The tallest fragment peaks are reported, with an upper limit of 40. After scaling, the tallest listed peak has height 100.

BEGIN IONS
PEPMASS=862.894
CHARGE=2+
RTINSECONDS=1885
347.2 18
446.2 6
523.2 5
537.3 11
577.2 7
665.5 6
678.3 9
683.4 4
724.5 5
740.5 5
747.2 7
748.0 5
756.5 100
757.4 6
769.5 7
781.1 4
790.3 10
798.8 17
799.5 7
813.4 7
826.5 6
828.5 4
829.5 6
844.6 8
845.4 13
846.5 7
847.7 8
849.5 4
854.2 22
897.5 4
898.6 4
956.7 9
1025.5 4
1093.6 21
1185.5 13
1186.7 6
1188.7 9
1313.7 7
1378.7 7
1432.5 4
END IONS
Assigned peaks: y3 (347.2), y4 (446.2), y5 (577.2), y6 (678.3), y9 (1025.5), y10 (1185.5), y11 (1313.7), y13^2+ (756.5), y14^2+ (813.4), b7 (829.5), b12 (1378.7), b5-17 (523.2), b6-17 (683.4), b13-17 (1432.5), parent-18^2+ (854.2)
Matches:
1) VNPTQC[Carbamidomethyl]EAM[Oxidation]TMVATR	confident
Mods: carbamidomethylation on C6 and oxidation on M9; Theoretical neutral mass: 1723.7692 Da; Matched intensity: 53%; Backbone bonds with an ion: 10 of 14; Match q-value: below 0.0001; Protein match: Fumarate hydratase class II (fumC, U1FE75); Residues: 327-341; Taxon: Cutibacterium granulosum; Precursor neutral mass: 1723.773 Da

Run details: Organism(s): Cutibacterium granulosum DSM 20700. Cleavage enzyme: trypsin. Acquisition: CID on Orbitrap Fusion Lumos. MS2 resolution: low (0.5 m/z tolerance).